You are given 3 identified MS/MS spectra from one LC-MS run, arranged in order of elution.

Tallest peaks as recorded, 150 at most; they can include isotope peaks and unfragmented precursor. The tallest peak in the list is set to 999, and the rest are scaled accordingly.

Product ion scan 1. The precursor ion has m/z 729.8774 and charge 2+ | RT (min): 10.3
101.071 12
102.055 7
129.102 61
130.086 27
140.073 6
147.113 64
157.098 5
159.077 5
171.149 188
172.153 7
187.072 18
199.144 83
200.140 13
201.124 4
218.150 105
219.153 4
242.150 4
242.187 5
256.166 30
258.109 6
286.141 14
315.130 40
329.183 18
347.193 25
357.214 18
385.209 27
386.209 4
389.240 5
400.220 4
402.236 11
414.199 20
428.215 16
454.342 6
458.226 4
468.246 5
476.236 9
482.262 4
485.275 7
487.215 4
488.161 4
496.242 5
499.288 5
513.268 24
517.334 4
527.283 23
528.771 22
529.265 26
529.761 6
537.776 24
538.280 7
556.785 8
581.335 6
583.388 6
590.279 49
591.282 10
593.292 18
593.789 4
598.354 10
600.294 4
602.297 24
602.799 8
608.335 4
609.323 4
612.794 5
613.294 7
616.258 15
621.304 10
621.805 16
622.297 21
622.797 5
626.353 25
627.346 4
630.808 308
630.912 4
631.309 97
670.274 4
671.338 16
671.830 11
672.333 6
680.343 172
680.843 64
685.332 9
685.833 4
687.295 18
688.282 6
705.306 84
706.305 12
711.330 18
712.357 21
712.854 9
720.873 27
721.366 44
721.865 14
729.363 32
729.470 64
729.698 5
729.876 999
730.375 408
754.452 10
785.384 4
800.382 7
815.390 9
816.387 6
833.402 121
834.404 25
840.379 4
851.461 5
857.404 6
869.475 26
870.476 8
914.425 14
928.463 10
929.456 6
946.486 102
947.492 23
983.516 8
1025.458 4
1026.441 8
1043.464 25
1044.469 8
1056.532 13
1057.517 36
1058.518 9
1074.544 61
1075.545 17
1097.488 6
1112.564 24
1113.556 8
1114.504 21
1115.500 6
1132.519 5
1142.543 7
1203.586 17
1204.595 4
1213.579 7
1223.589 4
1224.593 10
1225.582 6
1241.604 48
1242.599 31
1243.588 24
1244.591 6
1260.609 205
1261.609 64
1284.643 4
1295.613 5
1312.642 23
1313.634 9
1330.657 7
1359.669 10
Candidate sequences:
1. VVGEQLKDNEEAK 0.99
Modified residues: none
Precursor mass error: +2.8 ppm
Protein match: Phosphoribosylamine--glycine ligase (purD, Q6M079)
Protein's organism: Methanococcus maripaludis
Labelled peaks: p^2 = 729.876, p^2 isotope = 730.375, y11^2 = 630.808, y11 = 1260.609, a2 = 171.149, y12^2 = 680.343, y7 = 833.402, y2 = 218.150, y8 = 946.486, y11^2 isotope = 631.309, y6 = 705.306, b2 = 199.144, y11 isotope = 1261.609, y1 = 147.113, y12^2 isotope = 680.843, y9 = 1074.544, y1-H2O = 129.102, y5 = 590.279, b11 = 1241.604, p-NH3^2 = 721.366, internal GEQ = 315.130, y9-NH3 = 1057.517, b11 isotope = 1242.599, b3 = 256.166, y1-NH3 = 130.086, p-H2O^2 = 720.873, b4 = 385.209, y9-NH3^2 = 529.265, b8 = 869.475, b6 = 626.353, y7 isotope = 834.404, y3 = 347.193, y10^2 = 602.297, y9^2 = 537.776, b10 = 1112.564, b5 = 513.268, y11-NH3 = 1243.588, b12 = 1312.642, y8 isotope = 947.492, y9-H2O^2 = 528.771, y11-NH3^2 = 622.297, internal VGEQ = 414.199, internal GE = 187.072, a4 = 357.214, y3-H2O = 329.183, y6-H2O = 687.295, y10-H2O^2 = 593.292, y10 = 1203.586, y9 isotope = 1075.545, y12-H2O^2 = 671.338, internal GEQL = 428.215, y11-H2O^2 = 621.805, p-NH3^2 isotope = 721.865, internal VGE = 286.141, y2-H2O = 200.140, y9-H2O = 1056.532, y6 isotope = 706.305, Q immonium = 101.071, y12-NH3^2 = 671.830, a6 = 598.354, b11^2 = 621.304, y5 isotope = 591.282, y12 = 1359.669, b7 = 754.452, b12 isotope = 1313.634, y4 = 476.236, y9-NH3 isotope = 1058.518, y7-H2O = 815.390, b9 = 983.516, b10^2 = 556.785, y10^2 isotope = 602.799, b8 isotope = 870.476, E immonium = 102.055, a5 = 485.275, a2 isotope = 172.153, y9^2 isotope = 538.280, y11-NH3 isotope = 1244.591, y12-NH3^2 isotope = 672.333, internal EQ = 258.109, y7-H2O isotope = 816.387, y6-NH3 = 688.282, internal GE-CO = 159.077, internal EQLK = 499.288, internal LK = 242.187, b8-H2O = 851.461, y11-NH3^2 isotope = 622.797, b12-NH3 = 1295.613, internal VG = 157.098, b11-NH3^2 = 612.794, b5-NH3 = 496.242, internal DNEE = 488.161, y2 isotope = 219.153, y10-H2O^2 isotope = 593.789, y4-H2O = 458.226, y10 isotope = 1204.595, internal KDNE = 487.215, internal QL = 242.150, b11-H2O = 1223.589, y2-NH3 = 201.124, b4 isotope = 386.209, b6-NH3 = 609.323, a12 = 1284.643

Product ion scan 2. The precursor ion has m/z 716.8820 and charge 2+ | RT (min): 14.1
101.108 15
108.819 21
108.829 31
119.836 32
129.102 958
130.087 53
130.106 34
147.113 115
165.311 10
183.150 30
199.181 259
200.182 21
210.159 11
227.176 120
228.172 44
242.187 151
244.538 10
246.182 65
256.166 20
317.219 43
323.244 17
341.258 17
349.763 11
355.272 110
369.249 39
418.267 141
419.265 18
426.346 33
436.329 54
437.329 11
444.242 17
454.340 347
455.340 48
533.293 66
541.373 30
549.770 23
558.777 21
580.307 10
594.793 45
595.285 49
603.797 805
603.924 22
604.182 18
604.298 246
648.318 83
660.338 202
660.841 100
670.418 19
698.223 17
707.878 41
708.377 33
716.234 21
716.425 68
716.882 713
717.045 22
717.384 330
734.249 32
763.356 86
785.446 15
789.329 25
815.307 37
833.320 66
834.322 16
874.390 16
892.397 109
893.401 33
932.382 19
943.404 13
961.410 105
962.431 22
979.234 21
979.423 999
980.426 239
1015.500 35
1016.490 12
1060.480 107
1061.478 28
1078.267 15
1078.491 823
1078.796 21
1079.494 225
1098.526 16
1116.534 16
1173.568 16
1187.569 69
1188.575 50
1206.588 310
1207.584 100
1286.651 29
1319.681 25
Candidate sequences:
1. ILKVSEDDDTAVK 0.99
Modified residues: none
Precursor mass error: +2.6 ppm
Protein match: Methyl-coenzyme M reductase subunit beta (mcrB, Q6LWZ9)
Protein's organism: Methanococcus maripaludis
Labelled peaks: y9 = 979.423, y1-H2O = 129.102, y10 = 1078.491, y11^2 = 603.797, p^2 = 716.882, b4 = 454.340, p^2 isotope = 717.384, y11 = 1206.588, a2 = 199.181, y11^2 isotope = 604.298, y9 isotope = 980.426, y10 isotope = 1079.494, y12^2 = 660.338, internal LK = 242.187, y4 = 418.267, b2 = 227.176, y1 = 147.113, b3 = 355.272, y8 = 892.397, y10-H2O = 1060.480, y9-H2O = 961.410, y11 isotope = 1207.584, y12^2 isotope = 660.841, y7 = 763.356, y6 = 648.318, y5 = 533.293, y2 = 246.182, b4-H2O = 436.329, y1-NH3 = 130.087, y11-NH3^2 = 595.285, b4 isotope = 455.340, y11-H2O^2 = 594.793, y2-H2O = 228.172, y3 = 317.219, p-H2O^2 = 707.878, b9 = 1015.500, y1-H2O isotope = 130.106, y8 isotope = 893.401, p-H2O^2 isotope = 708.377, a4 = 426.346, b5 = 541.373, b12 = 1286.651, y10-H2O isotope = 1061.478, y12 = 1319.681, b10-H2O^2 = 549.770, a2 isotope = 200.182, b10^2 = 558.777, b6 = 670.418, internal LKV = 341.258, b10-H2O = 1098.526, b10 = 1116.534, y8-H2O = 874.390, b7 = 785.446, K immonium = 101.108, b4-H2O isotope = 437.329

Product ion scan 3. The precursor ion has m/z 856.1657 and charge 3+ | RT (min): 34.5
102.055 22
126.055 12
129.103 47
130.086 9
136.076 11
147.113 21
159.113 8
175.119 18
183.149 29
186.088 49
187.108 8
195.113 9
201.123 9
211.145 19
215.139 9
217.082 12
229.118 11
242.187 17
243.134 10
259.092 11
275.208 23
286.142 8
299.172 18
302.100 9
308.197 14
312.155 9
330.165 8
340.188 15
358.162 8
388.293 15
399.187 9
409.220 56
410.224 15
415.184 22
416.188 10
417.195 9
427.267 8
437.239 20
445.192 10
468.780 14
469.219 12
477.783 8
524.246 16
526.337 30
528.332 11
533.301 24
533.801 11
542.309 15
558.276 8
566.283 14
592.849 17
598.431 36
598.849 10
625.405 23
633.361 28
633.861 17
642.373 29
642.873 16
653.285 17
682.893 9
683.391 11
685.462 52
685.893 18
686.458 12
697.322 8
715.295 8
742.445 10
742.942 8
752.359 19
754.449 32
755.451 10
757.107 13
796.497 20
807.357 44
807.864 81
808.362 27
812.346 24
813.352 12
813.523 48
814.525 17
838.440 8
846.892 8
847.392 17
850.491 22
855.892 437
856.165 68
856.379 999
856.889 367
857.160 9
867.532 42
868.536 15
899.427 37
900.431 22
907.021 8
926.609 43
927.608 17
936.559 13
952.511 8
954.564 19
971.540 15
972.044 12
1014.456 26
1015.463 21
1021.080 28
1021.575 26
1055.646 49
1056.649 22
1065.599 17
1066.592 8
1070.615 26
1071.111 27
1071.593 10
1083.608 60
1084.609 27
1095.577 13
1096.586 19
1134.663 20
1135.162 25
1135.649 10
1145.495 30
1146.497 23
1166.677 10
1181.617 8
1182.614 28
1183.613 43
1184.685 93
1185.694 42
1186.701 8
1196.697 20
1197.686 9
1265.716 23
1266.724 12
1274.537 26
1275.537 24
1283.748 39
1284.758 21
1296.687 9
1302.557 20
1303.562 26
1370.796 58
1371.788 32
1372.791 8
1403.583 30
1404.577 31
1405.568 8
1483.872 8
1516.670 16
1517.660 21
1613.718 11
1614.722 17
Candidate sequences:
1. ANIKVVEISEISVEEIQSPILKK 0.99
Modified residues: none
Precursor mass error: +4.8 ppm
Protein match: Large ribosomal subunit protein eL20 (rpl18a, Q6M157)
Protein's organism: Methanococcus maripaludis
Labelled peaks: y10 = 1184.685, p^3 = 856.165, b10 = 1083.608, y12 = 1370.796, y6 = 685.462, b2 = 186.088, y9 = 1055.646, y7 = 813.523, y1-H2O = 129.103, y8 = 926.609, b8 = 867.532, y10 isotope = 1185.694, y11 = 1283.748, y5 = 598.431, y12 isotope = 1371.788, b7 = 754.449, b5 = 526.337, b12^2 = 642.373, internal PI-CO = 183.149, b12-H2O^2 = 633.361, y18^2 = 1021.080, b10 isotope = 1084.609, y19^2 isotope = 1071.111, y19^2 = 1070.615, y18^2 isotope = 1021.575, y20^2 isotope = 1135.162, b10-H2O^2 = 533.301, b6 = 625.405, y2 = 275.208, b12-H2O = 1265.716, y9 isotope = 1056.649, E immonium = 102.055, y15^2 = 850.491, y11 isotope = 1284.758, y1 = 147.113, y7-NH3 = 796.497, b11 = 1196.697, y20^2 = 1134.663, b9 = 954.564, internal PI = 211.145, b3 = 299.172, y12^2 = 685.893, y10^2 = 592.849, y7 isotope = 814.525, b10-H2O = 1065.599, y8 isotope = 927.608, internal IK = 242.187, b12-H2O^2 isotope = 633.861, b12^2 isotope = 642.873, b10^2 = 542.309, y17^2 = 971.540, b8 isotope = 868.536, y3 = 388.293, b9-H2O^2 = 468.780, b9-H2O = 936.559, y17^2 isotope = 972.044, internal SE = 217.082, b12-H2O isotope = 1266.724, b10-H2O^2 isotope = 533.801, y9^2 = 528.332, b13-NH3^2 = 683.391, internal VE = 229.118, internal EE = 259.092, internal SVEE = 445.192, b11^2 = 598.849, y13^2 = 742.445, y10-H2O = 1166.677, internal EI = 243.134, b7 isotope = 755.451, internal EIS-H2O = 312.155, b13-H2O^2 = 682.893, internal IS = 201.123, y1-NH3 = 130.086, internal EI-CO = 215.139, y10 2nd isotope = 1186.701, b9^2 = 477.783, b4 = 427.267, internal VEE = 358.162, y13 = 1483.872, internal SV-CO = 159.113, internal EIS = 330.165, internal SV = 187.108, y13^2 isotope = 742.942, y16^2 = 907.021, y12 2nd isotope = 1372.791

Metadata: The study's record names Nitratidesulfovibrio vulgaris str. Hildenborough and Methanococcus maripaludis S2. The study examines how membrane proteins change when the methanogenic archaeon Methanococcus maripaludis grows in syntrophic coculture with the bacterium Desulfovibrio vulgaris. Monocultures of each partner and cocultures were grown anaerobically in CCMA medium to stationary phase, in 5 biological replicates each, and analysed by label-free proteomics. Sample details: treatment: monoculture; material: whole cells; medium: CCMA medium, anaerobic, 37 °C; time: stationary phase. Proteins were digested with trypsin. The measurements used Orbitrap Exploris 480 as the mass spectrometer and HCD for fragmentation.